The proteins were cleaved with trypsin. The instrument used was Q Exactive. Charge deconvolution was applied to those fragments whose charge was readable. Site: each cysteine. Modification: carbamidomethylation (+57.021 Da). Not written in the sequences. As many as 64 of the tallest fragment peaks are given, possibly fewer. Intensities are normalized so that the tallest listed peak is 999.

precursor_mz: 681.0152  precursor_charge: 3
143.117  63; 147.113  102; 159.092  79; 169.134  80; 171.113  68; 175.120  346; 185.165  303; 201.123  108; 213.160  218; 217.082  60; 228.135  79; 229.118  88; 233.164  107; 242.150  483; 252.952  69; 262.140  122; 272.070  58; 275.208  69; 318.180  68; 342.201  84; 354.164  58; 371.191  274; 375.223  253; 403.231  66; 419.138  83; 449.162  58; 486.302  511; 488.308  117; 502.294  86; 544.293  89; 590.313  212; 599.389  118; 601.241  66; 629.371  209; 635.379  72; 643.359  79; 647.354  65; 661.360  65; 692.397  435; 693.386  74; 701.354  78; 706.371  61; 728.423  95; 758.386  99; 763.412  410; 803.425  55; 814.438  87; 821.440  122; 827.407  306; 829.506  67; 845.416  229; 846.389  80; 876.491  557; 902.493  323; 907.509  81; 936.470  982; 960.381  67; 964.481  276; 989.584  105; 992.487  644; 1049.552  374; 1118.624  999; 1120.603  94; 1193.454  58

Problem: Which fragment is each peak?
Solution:
147.113,y1+
262.140,y2+
375.223,y3+
488.308,y4+
635.379,y5+
692.397,y6+
821.440,y7+
936.470,y8+
1049.552,y9+
544.293,b6+
643.359,b7+
758.386,b8+
845.416,b9+
992.487,b10+
803.425,y7-H2O+
827.407,b9-H2O+
228.135,int. LGG
318.180,int. GFL
342.201,int. LLD

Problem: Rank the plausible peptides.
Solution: KLGGGMVDSFLDEGFLLDK
Confidence: firm

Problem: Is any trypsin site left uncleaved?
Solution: Cleavage was missed after K1, for a total of 1.

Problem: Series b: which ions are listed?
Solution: b6, b7, b8, b9 and b10.

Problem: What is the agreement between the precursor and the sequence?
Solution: Calculation gives m/z 681.0152, hence an error of 0.0 ppm.